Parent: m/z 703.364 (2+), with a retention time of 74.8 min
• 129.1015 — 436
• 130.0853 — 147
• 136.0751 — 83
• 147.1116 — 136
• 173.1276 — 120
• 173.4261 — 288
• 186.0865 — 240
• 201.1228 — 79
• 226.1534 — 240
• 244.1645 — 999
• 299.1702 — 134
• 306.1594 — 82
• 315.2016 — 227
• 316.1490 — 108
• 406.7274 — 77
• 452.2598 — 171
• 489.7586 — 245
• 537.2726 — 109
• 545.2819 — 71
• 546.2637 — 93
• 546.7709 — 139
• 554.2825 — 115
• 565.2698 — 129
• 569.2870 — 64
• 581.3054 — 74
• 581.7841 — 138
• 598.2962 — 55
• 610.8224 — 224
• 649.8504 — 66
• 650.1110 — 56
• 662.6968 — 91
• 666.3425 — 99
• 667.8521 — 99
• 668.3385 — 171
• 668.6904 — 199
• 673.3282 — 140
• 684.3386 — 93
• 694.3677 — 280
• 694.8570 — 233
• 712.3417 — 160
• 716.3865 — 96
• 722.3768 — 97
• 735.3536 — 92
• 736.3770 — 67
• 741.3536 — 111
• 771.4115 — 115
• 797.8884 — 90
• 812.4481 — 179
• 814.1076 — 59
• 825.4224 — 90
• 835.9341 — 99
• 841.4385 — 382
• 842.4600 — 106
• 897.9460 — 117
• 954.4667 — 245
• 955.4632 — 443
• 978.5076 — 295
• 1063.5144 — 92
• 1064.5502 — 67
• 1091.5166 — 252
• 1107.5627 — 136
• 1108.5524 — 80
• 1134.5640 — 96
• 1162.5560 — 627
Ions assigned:
m/z 147.11: y1
m/z 244.16: y2
m/z 315.20: y3
m/z 452.26: y4
m/z 581.31: y5
m/z 978.51: y8
m/z 489.76: y8^2+
m/z 1107.56: y9
m/z 554.28: y9^2+
m/z 610.82: y10^2+
m/z 667.85: y11^2+
m/z 186.09: b2
m/z 299.17: b3
m/z 565.27: b5
m/z 712.34: b6
m/z 825.42: b7
m/z 954.47: b8
m/z 1091.52: b9
m/z 546.26: b9^2+
m/z 1162.56: b10
m/z 581.78: b10^2+
m/z 129.10: y1-H2O
m/z 130.09: y1-NH3
m/z 226.15: y2-H2O
m/z 545.28: y9-H2O^2+
m/z 537.27: a5
m/z 1134.56: a10
m/z 694.37: prec-H2O^2+
m/z 694.86: prec-NH3^2+
Top hit: ANLEHFLEHAPK
Match confidence: near certain, 99%
Modifications: none | Elemental formula: C64H96N18O18 | Calculated monoisotopic mass: 1404.7150 Da | Explained intensity: 60% | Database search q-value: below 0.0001 | Neutral mass: 1404.713 Da

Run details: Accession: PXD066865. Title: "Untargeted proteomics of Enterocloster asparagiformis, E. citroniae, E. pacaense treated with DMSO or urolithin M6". Recorded for this sample: material: cell lysate; treatment: vehicle (DMSO); time: 4 h. Proteins were cut into peptides with trypsin. Run on Orbitrap Fusion.